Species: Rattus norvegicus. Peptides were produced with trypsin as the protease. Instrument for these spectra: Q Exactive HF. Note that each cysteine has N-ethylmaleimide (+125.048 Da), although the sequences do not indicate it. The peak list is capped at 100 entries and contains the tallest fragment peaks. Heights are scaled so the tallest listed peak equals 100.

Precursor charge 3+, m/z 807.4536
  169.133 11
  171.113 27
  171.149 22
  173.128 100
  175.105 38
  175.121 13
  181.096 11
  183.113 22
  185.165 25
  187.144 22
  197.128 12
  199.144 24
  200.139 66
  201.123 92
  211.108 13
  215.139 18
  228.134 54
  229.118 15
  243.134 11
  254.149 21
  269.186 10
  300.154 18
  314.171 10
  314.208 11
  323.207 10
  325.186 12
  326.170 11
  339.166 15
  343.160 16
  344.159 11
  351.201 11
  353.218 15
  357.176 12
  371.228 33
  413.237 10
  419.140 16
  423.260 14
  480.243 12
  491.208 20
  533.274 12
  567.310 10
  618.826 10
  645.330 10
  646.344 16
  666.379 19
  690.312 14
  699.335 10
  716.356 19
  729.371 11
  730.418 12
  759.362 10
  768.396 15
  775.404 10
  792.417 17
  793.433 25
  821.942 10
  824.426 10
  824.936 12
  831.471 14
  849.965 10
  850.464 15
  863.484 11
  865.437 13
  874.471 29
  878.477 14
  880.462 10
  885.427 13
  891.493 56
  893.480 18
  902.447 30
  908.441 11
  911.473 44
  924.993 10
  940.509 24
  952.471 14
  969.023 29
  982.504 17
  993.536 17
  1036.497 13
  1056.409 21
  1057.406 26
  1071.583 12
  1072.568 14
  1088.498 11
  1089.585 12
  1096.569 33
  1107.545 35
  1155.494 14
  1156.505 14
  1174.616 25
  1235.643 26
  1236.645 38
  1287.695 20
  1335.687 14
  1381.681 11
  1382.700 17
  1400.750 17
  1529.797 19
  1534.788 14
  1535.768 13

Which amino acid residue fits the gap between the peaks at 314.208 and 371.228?
The residue mass of glycine (G) is 57.021, which matches the gap of 57.020.

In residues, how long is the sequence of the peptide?
Number of residues: 23.

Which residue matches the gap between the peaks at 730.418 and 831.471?
That is a gap of 101.053, so it matches threonine (T) (residue mass 101.048).

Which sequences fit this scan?
TVLGIGPGPVELIDEVTGHLKLY
Estimated confidence: 99%

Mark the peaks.
173.13: a2 | 201.12: b2 | 228.13: internal GIG | 371.23: b4 | 969.02: y18++ | 1174.62: y10 | 940.51: y17++ | 183.11: b2-H2O | 254.15: internal GPV | 1287.70: y11 | 353.22: b4-H2O | 423.26: y3 | 831.47: y7 | 325.19: internal GIGP | 730.42: y6 | 480.24: internal PGPVE | 351.20: internal PGPV | 326.17: internal PVE | 314.21: b3